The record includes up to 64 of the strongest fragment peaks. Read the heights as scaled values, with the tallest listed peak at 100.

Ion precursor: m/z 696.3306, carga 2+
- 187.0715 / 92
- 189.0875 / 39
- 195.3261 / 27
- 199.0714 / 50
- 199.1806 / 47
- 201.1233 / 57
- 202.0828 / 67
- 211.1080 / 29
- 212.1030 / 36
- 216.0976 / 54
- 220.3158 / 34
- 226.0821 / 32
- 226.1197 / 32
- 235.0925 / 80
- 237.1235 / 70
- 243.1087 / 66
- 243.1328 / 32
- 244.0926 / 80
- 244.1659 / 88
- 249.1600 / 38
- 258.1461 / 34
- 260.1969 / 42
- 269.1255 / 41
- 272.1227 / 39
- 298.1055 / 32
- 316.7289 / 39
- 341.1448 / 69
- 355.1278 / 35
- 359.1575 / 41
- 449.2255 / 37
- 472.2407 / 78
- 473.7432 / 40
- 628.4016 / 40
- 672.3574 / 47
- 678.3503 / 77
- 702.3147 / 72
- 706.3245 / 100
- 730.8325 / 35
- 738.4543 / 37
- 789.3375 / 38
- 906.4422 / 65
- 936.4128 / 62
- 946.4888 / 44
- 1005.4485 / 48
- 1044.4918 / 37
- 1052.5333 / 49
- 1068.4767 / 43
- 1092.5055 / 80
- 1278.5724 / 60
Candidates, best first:
  IGEGESIDDKLTD	99%
Formula: C57H94N14O26; Monoisotopic mass: 1390.6464 Da; Intensity explained: 17%; Backbone bonds with an ion: 6 of 12; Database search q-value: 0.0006; Protein: Protein STB1 (STB1, P42845); Residues: 408-420
Marked peaks: 235.0925 -> y2 +TD, 706.3245 -> y6, 906.4422 -> y8 +SI, 1092.5055 -> y10 +GE, 1278.5724 -> y12 +GE, 1044.4918 -> b10

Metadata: The sample material stems from Saccharomyces cerevisiae. Experimental condition: material: affinity pull-down eluate. Proteins were proteolysed with trypsin. Run on Orbitrap Fusion Lumos. These are deconvoluted peaks, so an ion of higher charge, the precursor included, can appear at its 1+ m/z.